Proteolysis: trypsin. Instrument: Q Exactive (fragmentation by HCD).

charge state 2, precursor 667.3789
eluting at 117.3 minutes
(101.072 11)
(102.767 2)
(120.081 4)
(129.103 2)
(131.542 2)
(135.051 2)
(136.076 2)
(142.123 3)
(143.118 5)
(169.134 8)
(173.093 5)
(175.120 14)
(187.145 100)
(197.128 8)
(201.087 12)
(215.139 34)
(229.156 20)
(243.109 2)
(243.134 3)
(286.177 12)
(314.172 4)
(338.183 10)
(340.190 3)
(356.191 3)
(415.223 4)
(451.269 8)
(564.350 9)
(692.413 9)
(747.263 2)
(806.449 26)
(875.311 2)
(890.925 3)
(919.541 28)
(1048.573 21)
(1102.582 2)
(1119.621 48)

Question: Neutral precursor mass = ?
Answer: First m/z − 1.00728, then × 2: 1332.743 Da.

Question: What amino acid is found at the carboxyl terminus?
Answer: Arginine, symbol R.

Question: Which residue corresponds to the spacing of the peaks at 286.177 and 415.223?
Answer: The interval measures 129.046 and matches glutamate (E), residue mass 129.043.

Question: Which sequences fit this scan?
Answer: TLAELNQILYR, probability 0.99

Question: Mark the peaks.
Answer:
m/z 101.07: immonium Q
m/z 136.08: immonium Y
m/z 173.09: int(AE-CO)
m/z 175.12: y_1
m/z 187.15: a_2
m/z 197.13: b_2-H2O
m/z 201.09: int(AE)
m/z 215.14: b_2
m/z 243.11: int(NQ)
m/z 243.13: int(EL)
m/z 286.18: b_3
m/z 314.17: int(LAE)
m/z 338.18: y_2
m/z 356.19: int(LNQ)
m/z 415.22: b_4
m/z 451.27: y_3
m/z 564.35: y_4
m/z 692.41: y_5
m/z 806.45: y_6
m/z 919.54: y_7
m/z 1048.57: y_8
m/z 1102.58: y_9-NH3
m/z 1119.62: y_9

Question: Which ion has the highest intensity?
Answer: That peak, m/z 187.145, is a_2: the first 2 residues (TL), charge 1+, minus CO.

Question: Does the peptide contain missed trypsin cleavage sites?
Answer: No.

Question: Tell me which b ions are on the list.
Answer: b2, b3 and b4.

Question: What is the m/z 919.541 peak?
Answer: The identity of the m/z 919.541 peak is y_7: the last 7 residues (LNQILYR), charge 1+.